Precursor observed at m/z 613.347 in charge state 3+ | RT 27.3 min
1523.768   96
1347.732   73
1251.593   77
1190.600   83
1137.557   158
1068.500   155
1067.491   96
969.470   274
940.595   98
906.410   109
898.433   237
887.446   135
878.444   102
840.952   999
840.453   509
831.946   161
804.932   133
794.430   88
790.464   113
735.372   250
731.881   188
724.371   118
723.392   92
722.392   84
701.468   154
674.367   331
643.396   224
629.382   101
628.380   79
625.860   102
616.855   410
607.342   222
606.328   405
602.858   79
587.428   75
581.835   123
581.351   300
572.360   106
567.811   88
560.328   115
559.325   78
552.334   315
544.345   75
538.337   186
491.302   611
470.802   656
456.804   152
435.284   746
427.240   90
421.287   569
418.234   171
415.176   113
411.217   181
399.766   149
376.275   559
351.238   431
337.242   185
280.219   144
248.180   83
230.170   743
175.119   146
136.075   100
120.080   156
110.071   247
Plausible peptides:
1) [+229.1629]-K[+229.1629]NPAAYEN[+0.9840]DK[+229.1629], firm, 99%
Monoisotopic mass: 1837.0190 Da | Matched intensity: 51% | Backbone bonds with an ion: 9 of 9 | Taxon: Felis catus | Observed mass: 1837.019 Da | Order not fixed by the main ion series: none
Marked peaks: 376.275 y1; 491.302 y2; 606.328 y3; 735.372 y4; 898.433 y5; 969.470 y6; 1137.557 y8; 1251.593 y9; 587.428 b1; 701.468 b2; 351.238 b2^2+; 399.766 b3^2+; 435.284 b4^2+; 940.595 b5; 470.802 b5^2+; 552.334 b6^2+; 616.855 b7^2+; 1347.732 b8; 674.367 b8^2+; 731.881 b9^2+; 607.342 precursor-H2O^3+; 136.075 Imm-Y; 230.170 tag ion

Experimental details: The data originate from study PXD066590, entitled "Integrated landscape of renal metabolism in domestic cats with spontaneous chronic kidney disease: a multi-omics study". The analysed material came from Felis catus. Recorded for this sample: material: kidney cortex. Proteolysis was carried out with trypsin. Data acquired on Orbitrap Fusion Lumos.